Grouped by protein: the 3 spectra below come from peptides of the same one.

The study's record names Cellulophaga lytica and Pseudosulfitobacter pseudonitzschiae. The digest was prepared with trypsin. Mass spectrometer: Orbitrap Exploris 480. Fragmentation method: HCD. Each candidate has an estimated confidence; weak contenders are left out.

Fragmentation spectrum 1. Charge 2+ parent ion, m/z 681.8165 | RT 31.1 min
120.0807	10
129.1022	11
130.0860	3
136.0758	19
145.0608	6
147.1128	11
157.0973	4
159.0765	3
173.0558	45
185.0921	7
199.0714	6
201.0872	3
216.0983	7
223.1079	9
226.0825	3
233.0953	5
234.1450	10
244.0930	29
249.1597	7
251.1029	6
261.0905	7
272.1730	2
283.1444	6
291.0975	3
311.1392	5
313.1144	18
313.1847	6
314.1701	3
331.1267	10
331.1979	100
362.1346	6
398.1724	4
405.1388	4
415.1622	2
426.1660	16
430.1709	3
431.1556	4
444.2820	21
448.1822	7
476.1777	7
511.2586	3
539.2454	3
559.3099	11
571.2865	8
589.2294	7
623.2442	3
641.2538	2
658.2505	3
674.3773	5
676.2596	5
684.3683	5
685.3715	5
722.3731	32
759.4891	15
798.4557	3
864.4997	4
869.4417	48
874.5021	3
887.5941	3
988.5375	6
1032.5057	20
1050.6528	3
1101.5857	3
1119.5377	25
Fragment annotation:
immonium F 120.0807
y1-H2O 129.1022
y1-NH3 130.0860
immonium Y 136.0758
a2 145.0608
y1 147.1128
internal PS-CO 157.0973
internal AS 159.0765
b2 173.0558
internal PS 185.0921
a3 216.0983
internal SY-CO 223.1079
b3-H2O 226.0825
y2 234.1450
b3 244.0930
internal SY 251.1029
internal YF-CO 283.1444
internal YF 311.1392
b4-H2O 313.1144
y3-H2O 313.1847
y3-NH3 314.1701
b4 331.1267
y3 331.1979
internal SYF 398.1724
internal FYD 426.1660
y4 444.2820
b5-H2O 476.1777
y5 559.3099
internal YFYD 589.2294
b6-H2O 623.2442
b6 641.2538
y6 722.3731
y7 869.4417
y8 1032.5057
y9 1119.5377
Ranked matches:
1. DGASYFYDIPSK (secure, 99%)

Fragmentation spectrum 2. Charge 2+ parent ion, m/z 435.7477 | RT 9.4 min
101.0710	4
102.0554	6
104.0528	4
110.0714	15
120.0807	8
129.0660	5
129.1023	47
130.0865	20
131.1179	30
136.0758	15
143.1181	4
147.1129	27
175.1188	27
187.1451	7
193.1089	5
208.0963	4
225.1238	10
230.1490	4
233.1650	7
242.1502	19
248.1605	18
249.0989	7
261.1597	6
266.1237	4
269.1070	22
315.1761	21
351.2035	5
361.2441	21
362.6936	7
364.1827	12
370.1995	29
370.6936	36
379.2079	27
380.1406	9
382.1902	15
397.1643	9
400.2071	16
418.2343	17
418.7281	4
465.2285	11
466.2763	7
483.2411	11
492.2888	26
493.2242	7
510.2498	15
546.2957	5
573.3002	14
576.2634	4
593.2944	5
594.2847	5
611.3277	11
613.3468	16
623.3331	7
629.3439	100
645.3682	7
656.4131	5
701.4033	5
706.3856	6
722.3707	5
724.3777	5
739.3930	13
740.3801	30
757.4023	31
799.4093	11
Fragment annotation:
immonium Q 101.0710
immonium M 104.0528
immonium H 110.0714
y1-H2O 129.1023
y1-NH3 130.0865
y1 147.1129
b2-NH3 225.1238
y2-H2O 230.1490
b2 242.1502
y2 248.1605
internal QH 266.1237
internal HM 269.1070
y5²⁺ 315.1761
y3 361.2441
b6²⁺ 362.6936
y6-H2O²⁺ 370.1995
y6-NH3²⁺ 370.6936
b3 379.2079
internal HML 382.1902
internal QHM 397.1643
internal HMLT 483.2411
y4 492.2888
b4-NH3 493.2242
b4 510.2498
y5-H2O 611.3277
b5 623.3331
y5 629.3439
b6 724.3777
y6-H2O 739.3930
y6-NH3 740.3801
y6 757.4023
Ranked matches:
1. IQHMLTK (secure, 99%)

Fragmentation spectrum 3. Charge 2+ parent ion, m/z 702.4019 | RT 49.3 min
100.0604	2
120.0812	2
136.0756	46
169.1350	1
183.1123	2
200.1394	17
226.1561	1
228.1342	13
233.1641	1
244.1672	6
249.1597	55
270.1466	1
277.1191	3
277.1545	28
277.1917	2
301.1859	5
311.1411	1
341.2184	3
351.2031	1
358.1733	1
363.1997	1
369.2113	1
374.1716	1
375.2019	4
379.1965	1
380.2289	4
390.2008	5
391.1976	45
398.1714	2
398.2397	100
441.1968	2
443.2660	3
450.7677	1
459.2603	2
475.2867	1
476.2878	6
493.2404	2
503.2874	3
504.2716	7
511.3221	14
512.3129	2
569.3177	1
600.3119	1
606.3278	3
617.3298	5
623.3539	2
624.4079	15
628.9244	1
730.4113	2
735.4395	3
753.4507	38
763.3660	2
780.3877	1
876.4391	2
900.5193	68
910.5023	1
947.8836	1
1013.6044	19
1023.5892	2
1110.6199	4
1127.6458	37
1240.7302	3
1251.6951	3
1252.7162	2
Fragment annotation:
immonium F 120.0812
immonium Y 136.0756
internal LN-CO 200.1394
y2-H2O 226.1561
internal LN 228.1342
y2 244.1672
a2 249.1597
internal FE 277.1191
b2 277.1545
y3 301.1859
internal LNL 341.2184
a3 363.1997
b3-NH3 374.1716
internal NLF 375.2019
y4-H2O 380.2289
internal LFE 390.2008
b3 391.1976
y4 398.2397
y8²⁺ 450.7677
internal LFEI 503.2874
y5 511.3221
y6 624.4079
y7-H2O 735.4395
y7 753.4507
b6-NH3 763.3660
b6 780.3877
y8 900.5193
y9 1013.6044
y10-NH3 1110.6199
y10 1127.6458
y11 1240.7302
Ranked matches:
1. YLNLFEIIPGPK (secure, 99%)

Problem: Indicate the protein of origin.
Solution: 3-hydroxyacyl-CoA dehydrogenase NAD-binding protein (Celly_2545, F0RIL8, Cellulophaga lytica).

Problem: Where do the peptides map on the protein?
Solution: YLNLFEIIPGPK (167-178), DGASYFYDIPSK (448-459), IQHMLTK (789-795).

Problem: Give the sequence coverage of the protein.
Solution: 31 of 801 residues (4%).